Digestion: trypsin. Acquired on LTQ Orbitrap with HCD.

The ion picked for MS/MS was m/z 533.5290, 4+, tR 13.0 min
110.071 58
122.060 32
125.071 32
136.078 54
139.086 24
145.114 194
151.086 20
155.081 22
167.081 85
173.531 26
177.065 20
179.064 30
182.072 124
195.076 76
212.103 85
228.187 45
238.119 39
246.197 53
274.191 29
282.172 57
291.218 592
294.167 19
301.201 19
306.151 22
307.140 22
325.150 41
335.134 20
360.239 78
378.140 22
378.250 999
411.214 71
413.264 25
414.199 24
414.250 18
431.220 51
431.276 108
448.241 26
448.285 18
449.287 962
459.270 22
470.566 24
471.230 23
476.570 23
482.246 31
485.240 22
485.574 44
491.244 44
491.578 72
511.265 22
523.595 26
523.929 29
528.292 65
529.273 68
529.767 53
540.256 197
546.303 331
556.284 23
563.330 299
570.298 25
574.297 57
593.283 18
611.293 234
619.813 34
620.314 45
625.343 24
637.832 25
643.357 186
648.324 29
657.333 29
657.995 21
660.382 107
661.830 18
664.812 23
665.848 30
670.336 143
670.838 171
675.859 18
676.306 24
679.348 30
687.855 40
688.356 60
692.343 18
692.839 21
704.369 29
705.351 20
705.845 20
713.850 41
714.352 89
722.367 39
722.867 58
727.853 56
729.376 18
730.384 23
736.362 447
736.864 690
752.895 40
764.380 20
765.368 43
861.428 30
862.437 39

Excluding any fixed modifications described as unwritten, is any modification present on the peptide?
Yes - an iTRAQ 4-plex tag on the N-terminus and an iTRAQ 4-plex tag on K17.

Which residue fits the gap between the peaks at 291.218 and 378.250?
The spacing comes out at 87.032. That corresponds to serine (S), residue mass 87.032.

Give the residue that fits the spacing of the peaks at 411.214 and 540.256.
Observed difference: 129.042. Matching residue: glutamate (E). Residue mass: 129.043.

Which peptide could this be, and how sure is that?
(itraq4)-HEEAPGHRPTTNPNASK(itraq4) (prob. 99%)

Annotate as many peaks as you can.
- Imm-H, 110.071
- internal PG, 155.081
- internal NP, 212.103
- y1-NH3, 274.191
- b1, 282.172
- y1, 291.218
- internal HR, 294.167
- b4²⁺, 306.151
- y2-H2O, 360.239
- y2, 378.250
- b2, 411.214
- internal PTTN, 414.199
- y3-H2O, 431.276
- internal PGHR, 448.241
- y3, 449.287
- b12³⁺, 491.244
- b12³⁺+i, 491.578
- b13³⁺, 523.595
- b13³⁺+i, 523.929
- y9-H2O²⁺, 528.292
- precursor-NH3⁴⁺, 529.273
- b8²⁺, 529.767
- b3, 540.256
- y4-NH3, 546.303
- y4, 563.330
- y15³⁺, 574.297
- b4-H2O, 593.283
- b4, 611.293
- b10-H2O²⁺, 619.813
- b10-NH3²⁺, 620.314
- y5-NH3, 643.357
- y5, 660.382
- b11-H2O²⁺, 670.336
- b11-NH3²⁺, 670.838
- b11²⁺, 679.348
- b12-NH3²⁺, 727.853
- b12²⁺, 736.362
- b12²⁺+i, 736.864
- b6, 765.368

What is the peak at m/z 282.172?
The ion at m/z 282.172 is b1, corresponding to the first residue (H), charge 1+.

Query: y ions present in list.
y1, y2, y3, y4, y5 and y15.

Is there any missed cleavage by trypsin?
No, none.